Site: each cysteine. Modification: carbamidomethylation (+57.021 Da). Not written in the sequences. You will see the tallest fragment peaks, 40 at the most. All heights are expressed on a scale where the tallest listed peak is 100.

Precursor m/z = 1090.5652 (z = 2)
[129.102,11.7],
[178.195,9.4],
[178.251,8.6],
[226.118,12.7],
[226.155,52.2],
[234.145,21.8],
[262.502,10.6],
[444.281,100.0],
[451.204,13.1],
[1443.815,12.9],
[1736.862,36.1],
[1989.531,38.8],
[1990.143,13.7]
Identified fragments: 129.10 y1-H2O | 226.12 internal PQ | 226.16 internal PK | 234.15 y2 | 444.28 y4 | 1736.86 b16
Best match: DEPKPQPAQETFSPAIPLSK
Confidence: 0.60
Other contenders: none found
Observed mass: 2179.116 Da

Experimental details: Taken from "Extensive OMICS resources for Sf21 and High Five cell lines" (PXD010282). Species in the dataset: Spodoptera frugiperda and Trichoplusia ni. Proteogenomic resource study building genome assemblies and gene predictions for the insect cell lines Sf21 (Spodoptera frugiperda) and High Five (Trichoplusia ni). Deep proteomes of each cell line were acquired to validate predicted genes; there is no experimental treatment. Sample details: strain: High Five; material: cells; extract: tryptic peptides, high pH reversed-phase prefractionated; method: MaxQuant Andromeda peak list, HCD FTMS. Protease used: trypsin. Peaks come from MaxQuant's processed lists, in which most multiply charged fragments are given as 1+.